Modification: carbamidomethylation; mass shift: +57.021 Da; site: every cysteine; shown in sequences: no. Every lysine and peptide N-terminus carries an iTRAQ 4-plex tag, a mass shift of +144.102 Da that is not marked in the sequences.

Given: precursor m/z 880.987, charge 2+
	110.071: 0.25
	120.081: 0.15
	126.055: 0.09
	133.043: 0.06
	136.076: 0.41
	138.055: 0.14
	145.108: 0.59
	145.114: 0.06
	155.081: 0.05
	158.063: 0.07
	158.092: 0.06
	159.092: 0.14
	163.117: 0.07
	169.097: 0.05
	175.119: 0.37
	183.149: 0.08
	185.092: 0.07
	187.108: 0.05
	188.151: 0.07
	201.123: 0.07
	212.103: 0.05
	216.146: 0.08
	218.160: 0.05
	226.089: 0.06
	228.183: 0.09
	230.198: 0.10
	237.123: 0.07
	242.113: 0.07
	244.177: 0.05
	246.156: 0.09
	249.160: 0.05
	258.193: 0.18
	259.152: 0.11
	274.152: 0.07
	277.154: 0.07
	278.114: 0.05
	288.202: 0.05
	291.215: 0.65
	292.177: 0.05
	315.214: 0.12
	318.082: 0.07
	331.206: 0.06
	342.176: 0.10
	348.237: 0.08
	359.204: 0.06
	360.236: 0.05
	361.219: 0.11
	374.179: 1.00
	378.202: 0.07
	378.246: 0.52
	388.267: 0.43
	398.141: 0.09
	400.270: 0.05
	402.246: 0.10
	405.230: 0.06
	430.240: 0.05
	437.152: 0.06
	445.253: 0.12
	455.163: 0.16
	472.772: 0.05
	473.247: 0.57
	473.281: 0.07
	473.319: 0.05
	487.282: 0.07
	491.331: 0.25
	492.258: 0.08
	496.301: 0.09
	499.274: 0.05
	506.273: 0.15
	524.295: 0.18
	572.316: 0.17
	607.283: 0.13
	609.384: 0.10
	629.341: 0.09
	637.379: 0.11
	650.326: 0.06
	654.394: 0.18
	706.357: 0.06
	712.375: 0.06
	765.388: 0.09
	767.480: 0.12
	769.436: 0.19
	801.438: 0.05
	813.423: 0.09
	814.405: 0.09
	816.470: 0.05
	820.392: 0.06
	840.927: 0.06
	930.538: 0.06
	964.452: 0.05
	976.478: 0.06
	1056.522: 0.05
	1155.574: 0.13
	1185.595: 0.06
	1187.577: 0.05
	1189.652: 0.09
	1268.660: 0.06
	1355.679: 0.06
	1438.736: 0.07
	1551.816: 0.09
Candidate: NDVVGTTYLYLSK
How sure: very strong, 99%
PTMs: only the fixed ones; Calculated monoisotopic mass: 1759.9600 Da; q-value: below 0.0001; Neutral mass: 1759.959 Da
Identified fragments:
b(2) 374.179
y(1) 291.215
cleaved tag 145.108
b(3) 473.247
y(2) 378.246
imm(Y) 136.076
y(3) 491.331
y(4) 654.394
b(4) 572.316
y(5) 767.480
a(3) 445.253
b(1) 259.152
y(2)-17 361.219
b(7)-18 813.423
y(9) 1189.652
b(7)-17 814.405
b(5) 629.341
int(TYL) 378.202
b(8)-18 976.478
b(6)-18 712.375
y(6) 930.538
y(2)-18 360.236
y(3)-18 473.319

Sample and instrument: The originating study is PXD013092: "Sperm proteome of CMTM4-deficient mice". Organism(s): Mus musculus. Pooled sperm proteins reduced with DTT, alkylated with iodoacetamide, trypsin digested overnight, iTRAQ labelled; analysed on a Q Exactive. Proteolytic enzyme: trypsin. Measurements were performed with Q Exactive as the instrument.